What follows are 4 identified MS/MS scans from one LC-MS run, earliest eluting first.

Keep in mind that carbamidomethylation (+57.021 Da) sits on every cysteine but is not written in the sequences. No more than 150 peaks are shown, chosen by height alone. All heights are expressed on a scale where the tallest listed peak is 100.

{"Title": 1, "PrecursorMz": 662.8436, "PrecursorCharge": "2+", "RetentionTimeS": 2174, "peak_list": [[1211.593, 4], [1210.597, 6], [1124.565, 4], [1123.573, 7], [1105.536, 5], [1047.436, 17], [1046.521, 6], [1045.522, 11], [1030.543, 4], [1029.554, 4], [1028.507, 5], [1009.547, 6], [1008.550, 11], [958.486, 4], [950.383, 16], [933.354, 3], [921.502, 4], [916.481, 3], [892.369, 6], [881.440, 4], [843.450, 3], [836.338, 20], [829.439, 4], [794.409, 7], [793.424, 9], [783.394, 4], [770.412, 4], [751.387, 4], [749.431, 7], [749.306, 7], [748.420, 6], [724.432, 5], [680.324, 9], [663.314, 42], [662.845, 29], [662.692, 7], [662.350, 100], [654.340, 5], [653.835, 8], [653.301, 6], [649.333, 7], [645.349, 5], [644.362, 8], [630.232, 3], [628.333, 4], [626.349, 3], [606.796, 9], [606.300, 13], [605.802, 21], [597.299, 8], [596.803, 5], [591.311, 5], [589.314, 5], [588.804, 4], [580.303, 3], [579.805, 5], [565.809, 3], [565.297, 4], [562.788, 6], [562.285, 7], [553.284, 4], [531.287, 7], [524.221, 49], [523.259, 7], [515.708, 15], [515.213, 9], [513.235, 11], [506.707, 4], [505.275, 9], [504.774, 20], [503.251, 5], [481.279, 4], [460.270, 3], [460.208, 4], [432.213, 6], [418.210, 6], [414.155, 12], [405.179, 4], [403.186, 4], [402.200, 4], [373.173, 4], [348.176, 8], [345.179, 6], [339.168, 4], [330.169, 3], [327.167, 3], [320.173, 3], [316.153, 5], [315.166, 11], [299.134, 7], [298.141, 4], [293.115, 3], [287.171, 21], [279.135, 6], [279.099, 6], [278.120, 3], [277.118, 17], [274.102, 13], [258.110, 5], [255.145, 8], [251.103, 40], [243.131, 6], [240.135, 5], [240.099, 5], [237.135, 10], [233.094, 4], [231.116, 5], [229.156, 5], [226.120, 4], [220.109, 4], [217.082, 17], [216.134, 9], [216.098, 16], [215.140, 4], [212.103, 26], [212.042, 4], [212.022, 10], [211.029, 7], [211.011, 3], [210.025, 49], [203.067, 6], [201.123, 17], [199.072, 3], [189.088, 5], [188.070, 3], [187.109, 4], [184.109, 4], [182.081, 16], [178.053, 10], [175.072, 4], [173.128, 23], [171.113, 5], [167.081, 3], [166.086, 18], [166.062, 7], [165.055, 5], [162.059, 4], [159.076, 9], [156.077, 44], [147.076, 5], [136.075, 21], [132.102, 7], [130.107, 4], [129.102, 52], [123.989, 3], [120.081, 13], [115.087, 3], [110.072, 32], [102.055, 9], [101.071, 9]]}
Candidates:
* ISDSKLKEQEF with an M+1 precursor, almost certain, 99%
Mods: none
Backbone bonds with an ion: 8 of 10
Protein's organism: Homo sapiens
Neutral mass: 1323.673 Da (M+1 peak)
Peaks accounted for:
173.13	a2
605.80	y10++
504.77	y8++
166.09	y1
201.12	b2
277.12	y2-H2O
120.08	imm. F
606.30	y10++ 13C
1008.55	y8
793.42	y6
101.07	imm. Q
680.32	y5
505.28	y8++ 13C
606.80	y10++ 13C2
102.06	imm. E
653.84	prec-NH3++
644.36	b6
597.30	y10-NH3++
562.29	y9++
531.29	b5
1123.57	y9
1210.60	y10
562.79	y9++ 13C
1009.55	y8 13C
579.81	b10++
1105.54	y9-H2O
596.80	y10-H2O++
654.34	prec-NH3++ 13C
316.15	b3
405.18	y3-H2O
921.50	y7
403.19	b4
1211.59	y10 13C
1029.55	b9
298.14	b3-H2O
553.28	y9-H2O++
580.30	b10++ 13C
626.35	b6-H2O
278.12	y2-H2O 13C

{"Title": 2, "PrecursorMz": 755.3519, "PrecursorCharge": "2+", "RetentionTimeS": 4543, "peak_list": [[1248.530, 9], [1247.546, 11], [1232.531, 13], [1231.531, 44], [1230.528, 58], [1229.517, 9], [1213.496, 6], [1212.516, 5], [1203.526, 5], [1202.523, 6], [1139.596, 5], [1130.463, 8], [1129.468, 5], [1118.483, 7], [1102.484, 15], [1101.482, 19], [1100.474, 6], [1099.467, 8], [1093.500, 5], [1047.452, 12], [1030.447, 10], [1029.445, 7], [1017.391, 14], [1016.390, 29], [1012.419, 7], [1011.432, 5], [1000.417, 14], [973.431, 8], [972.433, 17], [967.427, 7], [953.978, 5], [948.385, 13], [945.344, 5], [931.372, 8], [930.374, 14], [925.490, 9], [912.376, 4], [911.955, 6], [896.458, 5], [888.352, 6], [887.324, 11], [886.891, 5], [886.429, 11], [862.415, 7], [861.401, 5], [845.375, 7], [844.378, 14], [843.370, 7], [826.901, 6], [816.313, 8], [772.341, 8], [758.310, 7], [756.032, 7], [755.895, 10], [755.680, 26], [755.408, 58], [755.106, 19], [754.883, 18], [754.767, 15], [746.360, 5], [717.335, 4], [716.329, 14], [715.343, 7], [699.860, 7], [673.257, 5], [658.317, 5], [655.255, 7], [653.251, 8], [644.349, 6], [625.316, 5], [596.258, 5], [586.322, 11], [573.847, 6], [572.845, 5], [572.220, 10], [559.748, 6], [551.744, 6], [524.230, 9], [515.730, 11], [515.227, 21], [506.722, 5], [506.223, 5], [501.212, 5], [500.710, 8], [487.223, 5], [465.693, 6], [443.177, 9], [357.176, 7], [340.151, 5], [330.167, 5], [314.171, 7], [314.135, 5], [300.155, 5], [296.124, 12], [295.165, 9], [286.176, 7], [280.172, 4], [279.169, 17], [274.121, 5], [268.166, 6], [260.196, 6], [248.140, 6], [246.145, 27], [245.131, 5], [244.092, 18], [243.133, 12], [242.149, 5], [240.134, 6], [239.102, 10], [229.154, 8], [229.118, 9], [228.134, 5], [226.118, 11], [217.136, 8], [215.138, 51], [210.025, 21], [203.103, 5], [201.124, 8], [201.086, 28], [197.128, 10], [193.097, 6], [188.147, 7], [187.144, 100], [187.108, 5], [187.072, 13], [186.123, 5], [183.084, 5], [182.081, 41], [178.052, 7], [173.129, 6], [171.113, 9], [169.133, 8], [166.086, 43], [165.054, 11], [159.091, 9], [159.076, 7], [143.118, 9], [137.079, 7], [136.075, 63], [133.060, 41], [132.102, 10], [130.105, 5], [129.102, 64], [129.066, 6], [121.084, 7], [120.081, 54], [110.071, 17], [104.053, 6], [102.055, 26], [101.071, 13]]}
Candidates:
* TLAEYHEQEEIF with an M+1 precursor, almost certain, 99%
Mods: none
Backbone bonds with an ion: 8 of 11
Neutral mass: 1508.689 Da (M+1 peak)
Peaks accounted for:
187.14	a2
136.08	imm. Y
1230.53	b10
120.08	imm. F
215.14	b2
1231.53	b10 13C
166.09	y1
102.06	imm. E
1101.48	b9
110.07	imm. H
279.17	y2
972.43	b8
1102.48	b9 13C
844.38	b7
101.07	imm. Q
1232.53	b10 13C2
197.13	b2-H2O
973.43	b8 13C
286.18	b3
314.17	LAE internal
188.15	a2 13C
137.08	imm. Y 13C
845.38	b7 13C
121.08	imm. F 13C
715.34	b6
1202.52	a10
268.17	b3-H2O
1213.50	b10-NH3
1212.52	b10-H2O
1203.53	a10 13C
280.17	y2 13C

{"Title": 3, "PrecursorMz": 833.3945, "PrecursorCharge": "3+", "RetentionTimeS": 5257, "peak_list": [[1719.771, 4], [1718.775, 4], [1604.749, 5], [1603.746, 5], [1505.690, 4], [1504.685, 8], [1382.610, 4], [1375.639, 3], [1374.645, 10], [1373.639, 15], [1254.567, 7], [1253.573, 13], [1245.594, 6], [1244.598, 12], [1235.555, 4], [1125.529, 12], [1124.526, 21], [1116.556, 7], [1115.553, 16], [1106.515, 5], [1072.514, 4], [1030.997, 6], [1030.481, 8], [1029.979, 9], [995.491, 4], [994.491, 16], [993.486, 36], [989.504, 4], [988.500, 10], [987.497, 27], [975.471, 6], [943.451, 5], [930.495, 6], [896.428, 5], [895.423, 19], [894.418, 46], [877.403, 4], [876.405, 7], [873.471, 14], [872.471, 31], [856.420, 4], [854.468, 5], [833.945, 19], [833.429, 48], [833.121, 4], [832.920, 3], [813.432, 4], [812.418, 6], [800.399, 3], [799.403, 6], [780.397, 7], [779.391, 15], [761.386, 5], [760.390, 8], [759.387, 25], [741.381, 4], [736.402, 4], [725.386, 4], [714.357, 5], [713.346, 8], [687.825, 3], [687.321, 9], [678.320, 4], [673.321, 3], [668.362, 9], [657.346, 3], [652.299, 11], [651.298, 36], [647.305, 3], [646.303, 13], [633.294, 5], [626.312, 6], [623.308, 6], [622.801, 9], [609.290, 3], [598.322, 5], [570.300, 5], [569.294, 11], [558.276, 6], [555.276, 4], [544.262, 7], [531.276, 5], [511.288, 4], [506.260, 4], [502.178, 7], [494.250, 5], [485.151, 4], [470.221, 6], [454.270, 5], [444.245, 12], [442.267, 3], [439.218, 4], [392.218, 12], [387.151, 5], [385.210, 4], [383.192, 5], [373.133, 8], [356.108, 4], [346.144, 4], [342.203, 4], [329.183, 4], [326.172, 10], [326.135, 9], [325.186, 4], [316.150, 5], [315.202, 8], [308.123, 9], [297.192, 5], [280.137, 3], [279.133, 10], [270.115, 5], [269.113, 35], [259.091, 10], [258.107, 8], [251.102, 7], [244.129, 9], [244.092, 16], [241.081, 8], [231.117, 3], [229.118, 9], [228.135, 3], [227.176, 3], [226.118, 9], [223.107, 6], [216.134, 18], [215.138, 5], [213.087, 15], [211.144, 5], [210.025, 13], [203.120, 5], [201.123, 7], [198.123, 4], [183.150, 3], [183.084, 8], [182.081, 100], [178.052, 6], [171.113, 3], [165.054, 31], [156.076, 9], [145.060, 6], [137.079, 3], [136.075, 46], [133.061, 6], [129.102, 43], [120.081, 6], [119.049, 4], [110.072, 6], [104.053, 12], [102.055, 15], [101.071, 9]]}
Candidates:
* SKVESDLLDQEEMVDKPDIGSY with an M+1 precursor, almost certain, 99%
Mods: none
Backbone bonds with an ion: 19 of 21
Protein's organism: Homo sapiens
Neutral mass: 2497.162 Da (M+1 peak)
Peaks accounted for:
182.08	y1
136.08	imm. Y
894.42	y8
651.30	y6
993.49	y9
269.11	y2
872.47	b8
987.50	b9
759.39	b7
1124.53	y10
895.42	y8 13C
216.13	b2
994.49	y9 13C
244.09	DQ internal
1115.55	b10
213.09	PD internal
779.39	y7
1373.64	b12
102.06	imm. E
873.47	b8 13C
646.30	b6
1253.57	y11
444.25	b4
1244.60	b11
1125.53	y10 13C
104.05	imm. M
652.30	y6 13C
988.50	b9 13C
326.17	PDI internal
1374.65	b12 13C
259.09	EE internal
1029.98	b18++
622.80	b11++
687.32	b12++
229.12	VE internal
308.12	y3-H2O
326.14	y3
101.07	imm. Q
244.13	DK internal
183.08	y1 13C
760.39	b7 13C
373.13	DQE internal
241.08	EE-H2O internal
1504.69	b13
315.20	b3
1030.48	b18++ 13C
258.11	QE internal
201.12	VE-CO internal
876.41	y8-H2O
1254.57	y11 13C
1116.56	b10 13C
780.40	y7 13C
251.10	y2-H2O
502.18	DQEE internal
145.06	GS internal
1245.59	b11 13C
975.47	y9-H2O
558.28	b10++
623.31	b11++ 13C
470.22	PDIGS internal
316.15	VES internal
383.19	PDIG internal
270.12	y2 13C
1106.52	y10-H2O
531.28	b5
896.43	y8 13C2
1604.75	b14 13C
1603.75	b14
297.19	b3-H2O
203.12	MV-CO internal
494.25	b9++
387.15	QEE internal
678.32	b12-H2O++
1719.77	b15 13C
1505.69	b13 13C
1718.78	b15
989.50	b9 13C2
877.40	y8-H2O 13C
198.12	b2-H2O
741.38	b7-H2O
1382.61	y12
1235.56	y11-H2O
439.22	y4
995.49	y9 13C2
342.20	DLL internal
346.14	MVD internal
171.11	IG internal
227.18	LL internal
687.83	b12++ 13C
647.31	b6 13C
1375.64	b12 13C2
231.12	MV internal
137.08	imm. Y 13C

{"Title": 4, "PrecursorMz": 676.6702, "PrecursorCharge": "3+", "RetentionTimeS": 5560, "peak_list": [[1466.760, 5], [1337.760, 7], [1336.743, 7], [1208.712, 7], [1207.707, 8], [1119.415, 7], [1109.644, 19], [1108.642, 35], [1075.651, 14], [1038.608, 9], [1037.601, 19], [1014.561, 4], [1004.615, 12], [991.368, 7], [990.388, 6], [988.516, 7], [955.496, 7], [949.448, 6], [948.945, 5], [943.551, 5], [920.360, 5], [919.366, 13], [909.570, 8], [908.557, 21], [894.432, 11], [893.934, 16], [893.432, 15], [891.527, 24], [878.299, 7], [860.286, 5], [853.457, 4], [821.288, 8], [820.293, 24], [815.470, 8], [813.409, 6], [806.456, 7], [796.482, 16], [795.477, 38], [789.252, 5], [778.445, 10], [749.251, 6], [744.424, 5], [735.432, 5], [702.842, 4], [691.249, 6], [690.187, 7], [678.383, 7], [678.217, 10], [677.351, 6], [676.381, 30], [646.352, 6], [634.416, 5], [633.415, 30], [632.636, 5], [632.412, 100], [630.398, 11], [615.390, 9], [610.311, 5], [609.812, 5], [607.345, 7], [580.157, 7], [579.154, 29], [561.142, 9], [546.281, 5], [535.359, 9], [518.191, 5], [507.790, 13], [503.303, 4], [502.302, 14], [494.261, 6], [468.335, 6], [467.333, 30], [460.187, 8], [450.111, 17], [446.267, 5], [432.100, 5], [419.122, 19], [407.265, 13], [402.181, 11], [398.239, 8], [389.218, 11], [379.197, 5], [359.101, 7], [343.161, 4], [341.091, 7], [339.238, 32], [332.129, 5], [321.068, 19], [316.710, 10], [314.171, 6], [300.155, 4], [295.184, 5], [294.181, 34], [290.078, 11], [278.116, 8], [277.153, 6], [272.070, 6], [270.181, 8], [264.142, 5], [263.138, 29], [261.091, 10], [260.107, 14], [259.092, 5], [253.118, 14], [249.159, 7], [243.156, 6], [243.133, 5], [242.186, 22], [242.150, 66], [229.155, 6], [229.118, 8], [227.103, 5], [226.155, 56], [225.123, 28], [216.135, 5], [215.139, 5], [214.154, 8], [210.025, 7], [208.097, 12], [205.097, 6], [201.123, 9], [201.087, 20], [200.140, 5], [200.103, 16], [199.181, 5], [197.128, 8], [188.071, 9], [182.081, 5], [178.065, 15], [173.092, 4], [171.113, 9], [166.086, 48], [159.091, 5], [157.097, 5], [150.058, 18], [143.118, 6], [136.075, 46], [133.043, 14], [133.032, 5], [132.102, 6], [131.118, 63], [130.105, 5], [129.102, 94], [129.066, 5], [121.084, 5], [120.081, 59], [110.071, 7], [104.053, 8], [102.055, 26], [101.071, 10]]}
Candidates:
* LQCCEEVAELYPKIKF with an M+1 precursor, almost certain, 99%
Mods: only the fixed ones
Backbone bonds with an ion: 13 of 15
Protein's organism: Homo sapiens
Neutral mass: 2026.989 Da (M+1 peak)
Peaks accounted for:
632.41	y5
242.15	b2
120.08	imm. F
226.16	PK internal
166.09	y1
136.08	imm. Y
795.48	y6
1108.64	y9
294.18	y2
339.24	PKI internal
467.33	PKIK internal
633.42	y5 13C
579.15	CCEE internal
225.12	b2-NH3
102.06	imm. E
820.29	b6
891.53	y7-NH3
242.19	KI internal
908.56	y7
201.09	AE internal
1109.64	y9 13C
321.07	CC internal
1037.60	y8
419.12	CEE internal
450.11	CCE internal
796.48	y6 13C
893.93	y14++ 13C
893.43	y14++
133.04	imm. C(cam)
502.30	LYPK internal
919.37	b7
407.27	y3
290.08	CE internal
894.43	y14++ 13C2
389.22	YPK internal
402.18	b3
778.45	y6-NH3
316.71	y5++
101.07	imm. Q
201.12	EV-CO internal
1038.61	y8 13C
535.36	y4
171.11	VA internal
615.39	y5-NH3
1207.71	y10
229.12	EV internal
214.15	a2
398.24	y6++
580.16	CCEE internal 13C
1336.74	y11
1208.71	y10 13C
277.15	y2-NH3
468.34	PKIK internal 13C
314.17	AEL internal
143.12	VA-CO internal
813.41	y13++
949.45	y15-NH3++ 13C
272.07	CE-H2O internal
691.25	b5
446.27	y7-NH3++
259.09	EE internal
518.19	CEEV internal
243.13	EL internal
215.14	EL-CO internal
948.95	y15-NH3++
295.18	y2 13C
432.10	CCE-H2O internal
634.42	y5 13C2
121.08	imm. F 13C
503.30	LYPK internal 13C
300.16	EVA internal
173.09	AE-CO internal

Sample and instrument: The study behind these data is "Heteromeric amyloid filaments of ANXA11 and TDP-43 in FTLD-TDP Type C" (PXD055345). In terms of species, the sample is from Homo sapiens. The protease used was chymotrypsin. MS2 spectra: HCD, acquired on Q Exactive Plus.